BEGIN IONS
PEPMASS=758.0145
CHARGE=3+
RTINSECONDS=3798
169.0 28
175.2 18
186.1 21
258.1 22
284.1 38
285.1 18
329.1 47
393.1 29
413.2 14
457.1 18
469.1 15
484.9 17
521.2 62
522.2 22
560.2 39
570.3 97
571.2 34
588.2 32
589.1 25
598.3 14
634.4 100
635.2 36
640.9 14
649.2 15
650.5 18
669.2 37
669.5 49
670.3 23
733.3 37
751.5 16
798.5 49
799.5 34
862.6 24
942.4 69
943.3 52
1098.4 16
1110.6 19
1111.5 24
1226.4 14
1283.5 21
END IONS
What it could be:
#1 YSEAHPQEPADGQEVLQAM[Oxidation]R [fairly confident]
Explained intensity: 52%
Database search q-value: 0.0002
Protein: Sulfhydryl oxidase 1 (Qsox1, Q8BND5)
Species: Mus musculus
Observed mass: 2271.022 Da
Stretches of unproven order: Y1-H5, P6-E8, P9-A10, D11-Q13, A18-M19
Ions assigned:
- y(1), 175.2
- y(3), 393.1
- y(4), 521.2
- y(5), 634.4
- y(6), 733.3
- y(7), 862.6
- b(5), 588.2
- b(8), 942.4
- b(10), 1110.6
- b(5)-H2O, 570.3
- a(5), 560.2
- y(4)+i, 522.2
- b(5)-H2O+i, 571.2
- y(5)+i, 635.2
- b(8)+i, 943.3

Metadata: Species: Mus musculus. Digestion of the proteins employed trypsin. Fragments were measured at unit resolution, so match them within 0.5 m/z.